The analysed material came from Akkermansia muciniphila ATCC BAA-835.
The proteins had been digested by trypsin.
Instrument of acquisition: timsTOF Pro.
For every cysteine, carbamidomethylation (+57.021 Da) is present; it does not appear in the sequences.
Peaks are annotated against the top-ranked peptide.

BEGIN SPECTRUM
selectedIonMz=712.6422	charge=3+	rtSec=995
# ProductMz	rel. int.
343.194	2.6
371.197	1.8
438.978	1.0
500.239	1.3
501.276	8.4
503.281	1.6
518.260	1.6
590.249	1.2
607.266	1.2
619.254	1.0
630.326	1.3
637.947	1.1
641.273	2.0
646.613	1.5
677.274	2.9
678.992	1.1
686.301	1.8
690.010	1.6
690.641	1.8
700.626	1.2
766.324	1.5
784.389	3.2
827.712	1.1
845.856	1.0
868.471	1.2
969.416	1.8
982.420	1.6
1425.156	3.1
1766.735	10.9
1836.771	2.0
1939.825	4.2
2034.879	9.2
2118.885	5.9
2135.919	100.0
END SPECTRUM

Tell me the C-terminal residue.
Arginine, i.e. R.

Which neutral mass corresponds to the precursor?
2134.905 Da [(m/z − 1.00728) × 3].

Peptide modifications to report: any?
No reportable modification.

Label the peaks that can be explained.
mz,ion
501.276,y5
784.389,y8 +PAD
686.301,y13^2
766.324,y14^2 +C
1836.771,y17 +AFS
646.613,y18^3 +T
2034.879,y19 +P
371.197,b4
518.260,b5 +F
969.416,b9
619.254,b11^2 +MH
343.194,a4
2135.919,precursor

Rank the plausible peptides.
{"TPTAFSCGFMHDPADPATGR": "99%"}